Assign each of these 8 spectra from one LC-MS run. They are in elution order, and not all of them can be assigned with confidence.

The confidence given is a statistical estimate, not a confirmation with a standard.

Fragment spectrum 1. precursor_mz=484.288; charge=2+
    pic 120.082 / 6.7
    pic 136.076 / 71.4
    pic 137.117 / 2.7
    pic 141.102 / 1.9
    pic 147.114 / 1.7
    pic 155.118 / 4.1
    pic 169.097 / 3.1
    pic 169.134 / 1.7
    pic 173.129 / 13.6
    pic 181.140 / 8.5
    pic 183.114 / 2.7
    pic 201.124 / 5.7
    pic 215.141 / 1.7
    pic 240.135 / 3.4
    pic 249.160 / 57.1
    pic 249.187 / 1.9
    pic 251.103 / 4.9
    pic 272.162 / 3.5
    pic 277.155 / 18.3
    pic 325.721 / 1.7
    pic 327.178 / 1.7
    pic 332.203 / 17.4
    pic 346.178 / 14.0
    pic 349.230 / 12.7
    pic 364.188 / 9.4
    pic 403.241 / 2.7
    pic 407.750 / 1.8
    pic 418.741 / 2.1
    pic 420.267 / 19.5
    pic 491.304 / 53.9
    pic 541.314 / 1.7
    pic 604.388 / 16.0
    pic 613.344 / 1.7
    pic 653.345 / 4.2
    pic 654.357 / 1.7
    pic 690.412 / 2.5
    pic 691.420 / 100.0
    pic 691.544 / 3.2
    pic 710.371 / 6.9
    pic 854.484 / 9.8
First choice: LYSIAAPAR[Label:13C(6)]
Probability correct: 99%
Molecular formula: C38[13C]6H72N12O12; Bonds covered: 7 of 8; Residues the ladder does not order: P7-A8
Fragment assignments:
    pic 120.082 / 6.7 = unassigned
    pic 136.076 / 71.4 = immonium Y
    pic 137.117 / 2.7 = unassigned
    pic 141.102 / 1.9 = int(AP-CO)
    pic 147.114 / 1.7 = unassigned
    pic 155.118 / 4.1 = unassigned
    pic 169.097 / 3.1 = int(AP)
    pic 169.134 / 1.7 = unassigned
    pic 173.129 / 13.6 = int(SI-CO)
    pic 181.140 / 8.5 = y1
    pic 183.114 / 2.7 = int(SI-H2O)
    pic 201.124 / 5.7 = int(SI)
    pic 215.141 / 1.7 = unassigned
    pic 240.135 / 3.4 = int(AAP)
    pic 249.160 / 57.1 = a2
    pic 249.187 / 1.9 = unassigned
    pic 251.103 / 4.9 = int(YS)
    pic 272.162 / 3.5 = int(SIA)
    pic 277.155 / 18.3 = b2
    pic 325.721 / 1.7 = unassigned
    pic 327.178 / 1.7 = unassigned
    pic 332.203 / 17.4 = y3-NH3
    pic 346.178 / 14.0 = b3-H2O
    pic 349.230 / 12.7 = y3
    pic 364.188 / 9.4 = b3
    pic 403.241 / 2.7 = y4-NH3
    pic 407.750 / 1.8 = unassigned
    pic 418.741 / 2.1 = y8-H2O++
    pic 420.267 / 19.5 = y4
    pic 491.304 / 53.9 = y5
    pic 541.314 / 1.7 = unassigned
    pic 604.388 / 16.0 = y6
    pic 613.344 / 1.7 = unassigned
    pic 653.345 / 4.2 = unassigned
    pic 654.357 / 1.7 = unassigned
    pic 690.412 / 2.5 = unassigned
    pic 691.420 / 100.0 = y7
    pic 691.544 / 3.2 = unassigned
    pic 710.371 / 6.9 = unassigned
    pic 854.484 / 9.8 = y8

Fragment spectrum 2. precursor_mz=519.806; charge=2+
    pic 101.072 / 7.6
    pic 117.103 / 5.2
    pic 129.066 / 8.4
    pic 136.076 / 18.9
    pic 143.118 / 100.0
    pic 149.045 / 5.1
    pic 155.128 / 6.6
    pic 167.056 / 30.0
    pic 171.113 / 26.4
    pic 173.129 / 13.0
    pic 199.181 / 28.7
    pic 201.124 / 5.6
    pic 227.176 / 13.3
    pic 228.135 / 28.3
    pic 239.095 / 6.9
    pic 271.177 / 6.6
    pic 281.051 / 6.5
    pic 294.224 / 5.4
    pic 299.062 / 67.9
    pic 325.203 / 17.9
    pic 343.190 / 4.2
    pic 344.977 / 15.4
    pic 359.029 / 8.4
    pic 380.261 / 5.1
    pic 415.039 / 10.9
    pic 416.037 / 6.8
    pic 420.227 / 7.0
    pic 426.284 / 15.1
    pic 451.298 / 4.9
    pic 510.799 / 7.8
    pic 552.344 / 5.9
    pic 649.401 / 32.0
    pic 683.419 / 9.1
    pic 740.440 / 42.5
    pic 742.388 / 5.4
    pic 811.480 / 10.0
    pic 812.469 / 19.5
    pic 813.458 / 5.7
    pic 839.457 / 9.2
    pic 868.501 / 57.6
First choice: GIGAGGSITGLK[Label:13C(6)15N(2)]
Probability correct: 99%
Molecular formula: C38[13C]6H79N11[15N]2O15; Bonds covered: 6 of 11; Residues the ladder does not order: G1-I2, G6-I8, T9-L11
Fragment assignments:
    pic 101.072 / 7.6 = int(GA-CO)
    pic 117.103 / 5.2 = unassigned
    pic 129.066 / 8.4 = int(GA)
    pic 136.076 / 18.9 = unassigned
    pic 143.118 / 100.0 = a2
    pic 149.045 / 5.1 = unassigned
    pic 155.128 / 6.6 = y1
    pic 167.056 / 30.0 = unassigned
    pic 171.113 / 26.4 = b2
    pic 173.129 / 13.0 = int(SI-CO)
    pic 199.181 / 28.7 = unassigned
    pic 201.124 / 5.6 = int(SI)
    pic 227.176 / 13.3 = unassigned
    pic 228.135 / 28.3 = b3
    pic 239.095 / 6.9 = unassigned
    pic 271.177 / 6.6 = unassigned
    pic 281.051 / 6.5 = unassigned
    pic 294.224 / 5.4 = unassigned
    pic 299.062 / 67.9 = unassigned
    pic 325.203 / 17.9 = unassigned
    pic 343.190 / 4.2 = unassigned
    pic 344.977 / 15.4 = unassigned
    pic 359.029 / 8.4 = unassigned
    pic 380.261 / 5.1 = unassigned
    pic 415.039 / 10.9 = unassigned
    pic 416.037 / 6.8 = unassigned
    pic 420.227 / 7.0 = unassigned
    pic 426.284 / 15.1 = y4
    pic 451.298 / 4.9 = unassigned
    pic 510.799 / 7.8 = prec-H2O++
    pic 552.344 / 5.9 = unassigned
    pic 649.401 / 32.0 = unassigned
    pic 683.419 / 9.1 = y7
    pic 740.440 / 42.5 = y8
    pic 742.388 / 5.4 = unassigned
    pic 811.480 / 10.0 = y9
    pic 812.469 / 19.5 = unassigned
    pic 813.458 / 5.7 = unassigned
    pic 839.457 / 9.2 = unassigned
    pic 868.501 / 57.6 = y10

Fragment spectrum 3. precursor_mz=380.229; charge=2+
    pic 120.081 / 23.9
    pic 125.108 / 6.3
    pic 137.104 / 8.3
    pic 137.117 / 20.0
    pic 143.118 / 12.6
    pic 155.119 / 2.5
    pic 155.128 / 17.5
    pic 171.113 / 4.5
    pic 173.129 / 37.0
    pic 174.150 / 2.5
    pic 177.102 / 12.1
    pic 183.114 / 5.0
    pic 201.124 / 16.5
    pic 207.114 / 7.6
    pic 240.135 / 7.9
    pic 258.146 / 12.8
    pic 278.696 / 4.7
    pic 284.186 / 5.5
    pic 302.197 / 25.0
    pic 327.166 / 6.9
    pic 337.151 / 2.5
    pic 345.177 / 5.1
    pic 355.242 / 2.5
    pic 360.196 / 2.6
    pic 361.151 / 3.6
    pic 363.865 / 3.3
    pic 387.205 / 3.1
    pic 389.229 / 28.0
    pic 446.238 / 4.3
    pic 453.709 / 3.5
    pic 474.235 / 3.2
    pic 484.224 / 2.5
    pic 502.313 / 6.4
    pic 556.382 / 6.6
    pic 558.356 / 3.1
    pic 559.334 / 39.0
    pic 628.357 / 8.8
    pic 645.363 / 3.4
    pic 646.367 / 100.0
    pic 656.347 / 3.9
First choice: LSGLSFK[Label:13C(6)15N(2)]
Probability correct: 99%
Molecular formula: C29[13C]6H58N6[15N]2O10; Bonds covered: 6 of 6; Residues the ladder does not order: none
Fragment assignments:
    pic 120.081 / 23.9 = immonium F
    pic 125.108 / 6.3 = unassigned
    pic 137.104 / 8.3 = unassigned
    pic 137.117 / 20.0 = y1-H2O
    pic 143.118 / 12.6 = int(GL-CO)
    pic 155.119 / 2.5 = unassigned
    pic 155.128 / 17.5 = y1
    pic 171.113 / 4.5 = int(GL)
    pic 173.129 / 37.0 = a2
    pic 174.150 / 2.5 = unassigned
    pic 177.102 / 12.1 = unassigned
    pic 183.114 / 5.0 = b2-H2O
    pic 201.124 / 16.5 = b2
    pic 207.114 / 7.6 = unassigned
    pic 240.135 / 7.9 = b3-H2O
    pic 258.146 / 12.8 = b3
    pic 278.696 / 4.7 = unassigned
    pic 284.186 / 5.5 = y2-H2O
    pic 302.197 / 25.0 = y2
    pic 327.166 / 6.9 = unassigned
    pic 337.151 / 2.5 = unassigned
    pic 345.177 / 5.1 = int(SGLS)
    pic 355.242 / 2.5 = unassigned
    pic 360.196 / 2.6 = unassigned
    pic 361.151 / 3.6 = unassigned
    pic 363.865 / 3.3 = unassigned
    pic 387.205 / 3.1 = unassigned
    pic 389.229 / 28.0 = y3
    pic 446.238 / 4.3 = unassigned
    pic 453.709 / 3.5 = unassigned
    pic 474.235 / 3.2 = unassigned
    pic 484.224 / 2.5 = unassigned
    pic 502.313 / 6.4 = y4
    pic 556.382 / 6.6 = unassigned
    pic 558.356 / 3.1 = unassigned
    pic 559.334 / 39.0 = y5
    pic 628.357 / 8.8 = y6-H2O
    pic 645.363 / 3.4 = unassigned
    pic 646.367 / 100.0 = y6
    pic 656.347 / 3.9 = unassigned

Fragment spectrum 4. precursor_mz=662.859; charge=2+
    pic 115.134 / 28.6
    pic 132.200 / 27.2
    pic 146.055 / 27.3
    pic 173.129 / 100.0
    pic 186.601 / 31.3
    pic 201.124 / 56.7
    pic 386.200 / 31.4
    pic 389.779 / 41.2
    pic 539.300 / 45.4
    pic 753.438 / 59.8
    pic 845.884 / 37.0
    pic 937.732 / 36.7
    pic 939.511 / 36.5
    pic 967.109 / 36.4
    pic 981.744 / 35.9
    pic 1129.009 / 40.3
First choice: SLGQWTIQQQK[Label:13C(6)15N(2)]
Probability correct: 85%
Molecular formula: C52[13C]6H93N15[15N]2O18; Bonds covered: 4 of 10; Residues the ladder does not order: S1-L2, G3-Q4, T6-I7, Q8-K11
Fragment assignments:
    pic 115.134 / 28.6 = unassigned
    pic 132.200 / 27.2 = unassigned
    pic 146.055 / 27.3 = unassigned
    pic 173.129 / 100.0 = a2
    pic 186.601 / 31.3 = unassigned
    pic 201.124 / 56.7 = b2
    pic 386.200 / 31.4 = b4
    pic 389.779 / 41.2 = unassigned
    pic 539.300 / 45.4 = y4
    pic 753.438 / 59.8 = y6
    pic 845.884 / 37.0 = unassigned
    pic 937.732 / 36.7 = unassigned
    pic 939.511 / 36.5 = y7
    pic 967.109 / 36.4 = unassigned
    pic 981.744 / 35.9 = unassigned
    pic 1129.009 / 40.3 = unassigned

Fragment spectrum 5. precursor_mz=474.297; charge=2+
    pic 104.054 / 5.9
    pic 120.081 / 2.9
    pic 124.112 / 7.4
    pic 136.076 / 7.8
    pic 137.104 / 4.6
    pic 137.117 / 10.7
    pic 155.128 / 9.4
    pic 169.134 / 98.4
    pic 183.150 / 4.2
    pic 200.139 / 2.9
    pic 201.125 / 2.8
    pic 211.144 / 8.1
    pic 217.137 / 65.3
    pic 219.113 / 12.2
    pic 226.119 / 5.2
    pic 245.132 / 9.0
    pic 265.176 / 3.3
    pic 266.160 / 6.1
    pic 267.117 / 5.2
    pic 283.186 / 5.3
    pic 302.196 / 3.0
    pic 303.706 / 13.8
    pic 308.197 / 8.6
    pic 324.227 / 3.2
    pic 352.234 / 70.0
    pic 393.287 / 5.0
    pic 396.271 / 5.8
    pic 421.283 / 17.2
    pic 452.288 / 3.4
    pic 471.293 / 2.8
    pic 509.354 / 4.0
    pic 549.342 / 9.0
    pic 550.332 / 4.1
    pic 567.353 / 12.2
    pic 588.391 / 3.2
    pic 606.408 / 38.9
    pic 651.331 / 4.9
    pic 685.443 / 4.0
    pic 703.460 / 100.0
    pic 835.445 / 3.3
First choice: LMPPLIQK[Label:13C(6)15N(2)]
Probability correct: 99%
Molecular formula: C38[13C]6H78N8[15N]2O10S; Bonds covered: 6 of 7; Residues the ladder does not order: L1-M2
Fragment assignments:
    pic 104.054 / 5.9 = immonium M
    pic 120.081 / 2.9 = unassigned
    pic 124.112 / 7.4 = unassigned
    pic 136.076 / 7.8 = unassigned
    pic 137.104 / 4.6 = unassigned
    pic 137.117 / 10.7 = y1-H2O
    pic 155.128 / 9.4 = y1
    pic 169.134 / 98.4 = unassigned
    pic 183.150 / 4.2 = int(PL-CO)
    pic 200.139 / 2.9 = unassigned
    pic 201.125 / 2.8 = unassigned
    pic 211.144 / 8.1 = int(PL)
    pic 217.137 / 65.3 = a2
    pic 219.113 / 12.2 = unassigned
    pic 226.119 / 5.2 = unassigned
    pic 245.132 / 9.0 = b2
    pic 265.176 / 3.3 = y2-H2O
    pic 266.160 / 6.1 = y2-NH3
    pic 267.117 / 5.2 = unassigned
    pic 283.186 / 5.3 = y2
    pic 302.196 / 3.0 = unassigned
    pic 303.706 / 13.8 = y5++
    pic 308.197 / 8.6 = int(PPL)
    pic 324.227 / 3.2 = int(PLI)
    pic 352.234 / 70.0 = y6++
    pic 393.287 / 5.0 = unassigned
    pic 396.271 / 5.8 = y3
    pic 421.283 / 17.2 = int(PPLI)
    pic 452.288 / 3.4 = int(PLIQ)
    pic 471.293 / 2.8 = unassigned
    pic 509.354 / 4.0 = y4
    pic 549.342 / 9.0 = int(PPLIQ)
    pic 550.332 / 4.1 = unassigned
    pic 567.353 / 12.2 = unassigned
    pic 588.391 / 3.2 = unassigned
    pic 606.408 / 38.9 = y5
    pic 651.331 / 4.9 = unassigned
    pic 685.443 / 4.0 = unassigned
    pic 703.460 / 100.0 = y6
    pic 835.445 / 3.3 = unassigned

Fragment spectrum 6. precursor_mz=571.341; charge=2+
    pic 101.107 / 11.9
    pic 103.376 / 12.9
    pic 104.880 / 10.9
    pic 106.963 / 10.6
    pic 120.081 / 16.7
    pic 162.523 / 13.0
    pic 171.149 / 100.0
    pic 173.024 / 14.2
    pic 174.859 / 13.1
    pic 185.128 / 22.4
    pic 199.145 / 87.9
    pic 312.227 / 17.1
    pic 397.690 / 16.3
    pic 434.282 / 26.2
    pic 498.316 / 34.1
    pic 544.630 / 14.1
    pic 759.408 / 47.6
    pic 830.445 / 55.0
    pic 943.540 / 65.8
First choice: VVLASSSPVFK[Label:13C(6)15N(2)]
Probability correct: 80%
Fragment assignments:
    pic 101.107 / 11.9 = unassigned
    pic 103.376 / 12.9 = unassigned
    pic 104.880 / 10.9 = unassigned
    pic 106.963 / 10.6 = unassigned
    pic 120.081 / 16.7 = immonium F
    pic 162.523 / 13.0 = unassigned
    pic 171.149 / 100.0 = a2
    pic 173.024 / 14.2 = unassigned
    pic 174.859 / 13.1 = unassigned
    pic 185.128 / 22.4 = int(LA)
    pic 199.145 / 87.9 = b2
    pic 312.227 / 17.1 = b3
    pic 397.690 / 16.3 = unassigned
    pic 434.282 / 26.2 = unassigned
    pic 498.316 / 34.1 = y4
    pic 544.630 / 14.1 = unassigned
    pic 759.408 / 47.6 = y7
    pic 830.445 / 55.0 = y8
    pic 943.540 / 65.8 = y9

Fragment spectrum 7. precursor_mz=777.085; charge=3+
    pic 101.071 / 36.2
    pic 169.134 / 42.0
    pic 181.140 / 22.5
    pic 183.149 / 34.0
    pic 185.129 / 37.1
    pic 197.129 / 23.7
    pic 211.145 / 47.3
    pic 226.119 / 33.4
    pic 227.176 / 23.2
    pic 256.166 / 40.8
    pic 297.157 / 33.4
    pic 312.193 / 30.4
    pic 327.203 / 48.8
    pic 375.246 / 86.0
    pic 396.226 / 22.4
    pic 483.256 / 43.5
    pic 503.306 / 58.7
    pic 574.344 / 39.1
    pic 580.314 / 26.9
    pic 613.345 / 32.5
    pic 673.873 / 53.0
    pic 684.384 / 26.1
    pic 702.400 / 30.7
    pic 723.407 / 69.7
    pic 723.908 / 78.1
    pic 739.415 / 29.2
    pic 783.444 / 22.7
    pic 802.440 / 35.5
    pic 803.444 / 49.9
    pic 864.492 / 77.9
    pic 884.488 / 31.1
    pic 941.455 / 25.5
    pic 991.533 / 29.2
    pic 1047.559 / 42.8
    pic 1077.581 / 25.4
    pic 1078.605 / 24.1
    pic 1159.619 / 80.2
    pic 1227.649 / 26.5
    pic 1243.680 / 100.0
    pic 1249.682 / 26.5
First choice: LAAAISEVVSQTPASTTQAGAPPR[Label:13C(6)]
Probability correct: 90%
Molecular formula: C93[13C]6H167N29O35; Bonds covered: 11 of 23; Residues the ladder does not order: L1-A2, I5-T12, P13-A14, S15-T16, G20-A21
Fragment assignments:
    pic 101.071 / 36.2 = immonium Q
    pic 169.134 / 42.0 = unassigned
    pic 181.140 / 22.5 = y1
    pic 183.149 / 34.0 = unassigned
    pic 185.129 / 37.1 = b2
    pic 197.129 / 23.7 = unassigned
    pic 211.145 / 47.3 = unassigned
    pic 226.119 / 33.4 = int(GAP)
    pic 227.176 / 23.2 = unassigned
    pic 256.166 / 40.8 = b3
    pic 297.157 / 33.4 = int(AGAP)
    pic 312.193 / 30.4 = unassigned
    pic 327.203 / 48.8 = b4
    pic 375.246 / 86.0 = y3
    pic 396.226 / 22.4 = unassigned
    pic 483.256 / 43.5 = unassigned
    pic 503.306 / 58.7 = y5
    pic 574.344 / 39.1 = y6
    pic 580.314 / 26.9 = y12++
    pic 613.345 / 32.5 = unassigned
    pic 673.873 / 53.0 = unassigned
    pic 684.384 / 26.1 = unassigned
    pic 702.400 / 30.7 = y7
    pic 723.407 / 69.7 = unassigned
    pic 723.908 / 78.1 = unassigned
    pic 739.415 / 29.2 = unassigned
    pic 783.444 / 22.7 = unassigned
    pic 802.440 / 35.5 = unassigned
    pic 803.444 / 49.9 = y8
    pic 864.492 / 77.9 = unassigned
    pic 884.488 / 31.1 = unassigned
    pic 941.455 / 25.5 = unassigned
    pic 991.533 / 29.2 = y10
    pic 1047.559 / 42.8 = unassigned
    pic 1077.581 / 25.4 = unassigned
    pic 1078.605 / 24.1 = unassigned
    pic 1159.619 / 80.2 = y12
    pic 1227.649 / 26.5 = unassigned
    pic 1243.680 / 100.0 = unassigned
    pic 1249.682 / 26.5 = b13-H2O

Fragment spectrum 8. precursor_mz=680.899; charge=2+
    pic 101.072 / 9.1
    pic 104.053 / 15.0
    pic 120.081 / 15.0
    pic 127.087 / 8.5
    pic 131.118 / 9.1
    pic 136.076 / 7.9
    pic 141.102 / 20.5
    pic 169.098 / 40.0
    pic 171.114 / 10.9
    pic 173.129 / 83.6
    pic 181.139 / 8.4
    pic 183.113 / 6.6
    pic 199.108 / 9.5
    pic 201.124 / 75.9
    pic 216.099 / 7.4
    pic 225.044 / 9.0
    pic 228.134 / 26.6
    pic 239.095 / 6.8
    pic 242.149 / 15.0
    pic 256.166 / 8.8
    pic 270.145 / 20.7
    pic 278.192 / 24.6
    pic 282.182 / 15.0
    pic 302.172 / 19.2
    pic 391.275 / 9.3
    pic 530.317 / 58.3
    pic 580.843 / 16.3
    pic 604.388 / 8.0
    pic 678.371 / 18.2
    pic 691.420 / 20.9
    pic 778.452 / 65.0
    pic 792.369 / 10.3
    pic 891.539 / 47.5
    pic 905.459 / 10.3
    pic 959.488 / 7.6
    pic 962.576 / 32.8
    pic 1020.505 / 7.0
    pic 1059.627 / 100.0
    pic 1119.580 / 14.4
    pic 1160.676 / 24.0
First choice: TVTPALSSNVLPR[Label:13C(6)]
Probability correct: 99%
Molecular formula: C53[13C]6H103N17O19; Bonds covered: 10 of 12; Residues the ladder does not order: T1-V2, N9-V10
Fragment assignments:
    pic 101.072 / 9.1 = unassigned
    pic 104.053 / 15.0 = unassigned
    pic 120.081 / 15.0 = unassigned
    pic 127.087 / 8.5 = unassigned
    pic 131.118 / 9.1 = unassigned
    pic 136.076 / 7.9 = unassigned
    pic 141.102 / 20.5 = int(PA-CO)
    pic 169.098 / 40.0 = int(PA)
    pic 171.114 / 10.9 = int(TP-CO)
    pic 173.129 / 83.6 = a2
    pic 181.139 / 8.4 = y1
    pic 183.113 / 6.6 = b2-H2O
    pic 199.108 / 9.5 = int(TP)
    pic 201.124 / 75.9 = b2
    pic 216.099 / 7.4 = unassigned
    pic 225.044 / 9.0 = unassigned
    pic 228.134 / 26.6 = unassigned
    pic 239.095 / 6.8 = unassigned
    pic 242.149 / 15.0 = unassigned
    pic 256.166 / 8.8 = unassigned
    pic 270.145 / 20.7 = int(TPA)
    pic 278.192 / 24.6 = y2
    pic 282.182 / 15.0 = int(PAL)
    pic 302.172 / 19.2 = b3
    pic 391.275 / 9.3 = y3
    pic 530.317 / 58.3 = y10++
    pic 580.843 / 16.3 = y11++
    pic 604.388 / 8.0 = y5
    pic 678.371 / 18.2 = unassigned
    pic 691.420 / 20.9 = y6
    pic 778.452 / 65.0 = y7
    pic 792.369 / 10.3 = unassigned
    pic 891.539 / 47.5 = y8
    pic 905.459 / 10.3 = unassigned
    pic 959.488 / 7.6 = unassigned
    pic 962.576 / 32.8 = y9
    pic 1020.505 / 7.0 = unassigned
    pic 1059.627 / 100.0 = y10
    pic 1119.580 / 14.4 = unassigned
    pic 1160.676 / 24.0 = y11

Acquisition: The sample was obtained from Homo sapiens. Sample details: strain: MKN-74; material: cells; health: stomach cancer; fraction: fraction 7. Digestion protease: trypsin. Run on Q Exactive, fragmented with HCD.